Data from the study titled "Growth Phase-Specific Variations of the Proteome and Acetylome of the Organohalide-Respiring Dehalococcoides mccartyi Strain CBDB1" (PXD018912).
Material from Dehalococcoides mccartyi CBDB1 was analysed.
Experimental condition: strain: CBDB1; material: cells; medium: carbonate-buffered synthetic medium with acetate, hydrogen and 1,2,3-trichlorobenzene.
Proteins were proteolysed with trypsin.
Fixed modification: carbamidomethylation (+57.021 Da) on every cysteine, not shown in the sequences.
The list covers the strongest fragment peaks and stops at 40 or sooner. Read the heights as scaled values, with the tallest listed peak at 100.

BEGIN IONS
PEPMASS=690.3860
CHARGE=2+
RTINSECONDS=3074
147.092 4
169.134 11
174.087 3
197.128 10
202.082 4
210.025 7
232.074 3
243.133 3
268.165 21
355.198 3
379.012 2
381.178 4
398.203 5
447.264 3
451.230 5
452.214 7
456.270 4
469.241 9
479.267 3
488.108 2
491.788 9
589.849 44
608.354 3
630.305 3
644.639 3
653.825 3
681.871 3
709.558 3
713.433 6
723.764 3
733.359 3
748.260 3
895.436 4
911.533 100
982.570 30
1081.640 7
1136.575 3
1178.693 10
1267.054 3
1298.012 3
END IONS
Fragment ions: y(6) = 713.433 | y(8) +PT = 911.533 | y(8)(2+) = 456.270 | y(9) +A = 982.570 | y(9)(2+) = 491.788 | y(10) +V = 1081.640 | y(11) +P = 1178.693 | y(11)(2+) = 589.849 | b(2) +NS = 202.082 | b(4) +PV = 398.203 | b(5) +A = 469.241 | y(8)-18(2+) = 447.264 | b(4)-17 = 381.178 | b(5)-18 = 451.230 | b(5)-17 = 452.214 | a(2) = 174.087 | precursor-17(2+) = 681.871 | int PV-28 = 169.134 | int PV = 197.128 | int PVA = 268.165 | int SPVA = 355.198
Candidate: NSPVAPTPIQISR
How sure: probable
Modified residues: none | Formula: C60H102N18O19 | Theoretical neutral mass: 1378.7569 Da | Error: +0.4 ppm | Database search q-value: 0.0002 | Residues whose order the peaks leave open: N1-S2, P6-T7, P8-R13